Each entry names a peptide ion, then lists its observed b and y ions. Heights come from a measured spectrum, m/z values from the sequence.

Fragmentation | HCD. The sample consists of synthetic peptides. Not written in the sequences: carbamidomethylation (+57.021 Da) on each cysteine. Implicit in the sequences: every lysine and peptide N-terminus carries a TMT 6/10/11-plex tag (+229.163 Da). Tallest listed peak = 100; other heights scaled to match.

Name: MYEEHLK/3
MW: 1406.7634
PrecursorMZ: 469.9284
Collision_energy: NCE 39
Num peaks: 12
313.7130 20 y3++
361.2107 30 b1
376.2757 99 y1
378.2343 2 y4++
442.7556 1 y5++
460.2127 15 b5++
489.3598 100 y2
524.2740 33 b2
626.4187 9 y3
653.3166 56 b3
782.3592 67 b4
919.4181 4 b5

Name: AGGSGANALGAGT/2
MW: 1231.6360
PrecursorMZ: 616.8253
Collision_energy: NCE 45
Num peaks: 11
120.0655 16 y1
177.0870 20 y2
301.2073 27 b1
358.2288 12 b2
415.2502 18 b3
502.2823 30 b4
559.3038 100 b5
630.3409 88 b6
744.3838 94 b7
815.4209 29 b8
928.5049 2 b9

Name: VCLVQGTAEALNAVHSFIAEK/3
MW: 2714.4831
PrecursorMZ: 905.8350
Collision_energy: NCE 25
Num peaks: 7
530.8030 100 y7++
576.3555 50 y3
836.5079 50 y5
896.9825 100 b15++
923.5400 100 y6
940.4985 50 b16++
1060.5989 100 y7